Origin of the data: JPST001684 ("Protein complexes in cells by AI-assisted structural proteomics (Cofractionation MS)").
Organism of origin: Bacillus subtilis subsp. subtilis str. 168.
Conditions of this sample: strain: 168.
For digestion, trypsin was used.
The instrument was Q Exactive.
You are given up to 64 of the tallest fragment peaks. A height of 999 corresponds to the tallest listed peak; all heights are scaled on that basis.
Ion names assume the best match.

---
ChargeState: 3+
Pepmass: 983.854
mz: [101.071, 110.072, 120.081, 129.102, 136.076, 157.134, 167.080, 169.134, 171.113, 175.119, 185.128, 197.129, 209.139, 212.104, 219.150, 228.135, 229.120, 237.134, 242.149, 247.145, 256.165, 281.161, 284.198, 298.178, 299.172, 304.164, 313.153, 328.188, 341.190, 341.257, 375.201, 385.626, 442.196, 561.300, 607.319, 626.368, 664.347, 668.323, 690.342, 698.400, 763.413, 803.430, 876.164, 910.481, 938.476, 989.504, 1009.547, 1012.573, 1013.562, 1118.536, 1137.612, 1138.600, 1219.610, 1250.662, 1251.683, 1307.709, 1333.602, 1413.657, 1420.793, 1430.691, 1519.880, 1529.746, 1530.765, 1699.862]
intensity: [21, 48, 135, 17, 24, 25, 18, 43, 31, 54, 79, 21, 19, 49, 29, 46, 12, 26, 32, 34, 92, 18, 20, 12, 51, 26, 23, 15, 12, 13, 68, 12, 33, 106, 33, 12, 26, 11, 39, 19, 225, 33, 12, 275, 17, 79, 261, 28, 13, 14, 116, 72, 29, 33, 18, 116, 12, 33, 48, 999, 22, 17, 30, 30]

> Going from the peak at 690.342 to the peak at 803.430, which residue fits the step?
Gap 113.088: leucine or isoleucine (L/I), residue mass 113.084.

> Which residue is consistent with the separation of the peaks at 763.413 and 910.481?
Subtraction gives 147.068, which matches the residue mass of phenylalanine (F) (147.068).

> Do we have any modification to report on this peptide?
No.

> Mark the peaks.
101.071	Q immonium
110.072	H immonium
120.081	F immonium
169.134	VP-28 internal
171.113	IG internal
175.119	y1
197.129	VP internal
209.139	a2
212.104	PN internal
219.150	VF-28 internal
228.135	VQ internal
229.120	VE internal
237.134	b2
242.149	LQ internal
247.145	VF internal
284.198	IGL internal
299.172	LQG internal
304.164	y2
313.153	PNT internal
375.201	FVQ internal
442.196	PNTE internal
561.300	y5
607.319	b5
664.347	b6
690.342	y6
763.413	b7
803.430	y7
910.481	b8
989.504	y8
1009.547	b9
1118.536	y9
1137.612	b10
1219.610	y10
1307.709	b12
1413.657	y12-17
1420.793	b13
1430.691	y12
1519.880	b14
1529.746	y13
1699.862	y15

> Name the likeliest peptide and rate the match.
#1 HVELQGVFVQIGLVPNTEWLEGTVER 99%

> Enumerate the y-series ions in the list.
y1, y2, y5, y6, y7, y8, y9, y10, y12, y13 and y15.

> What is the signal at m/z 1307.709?
For m/z 1307.709, the assignment is b12: the first 12 residues (HVELQGVFVQIG), charge 1+.

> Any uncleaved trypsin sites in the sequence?
No site was missed.

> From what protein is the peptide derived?
NADH dehydrogenase (ahpF, P42974), residues 430 to 455.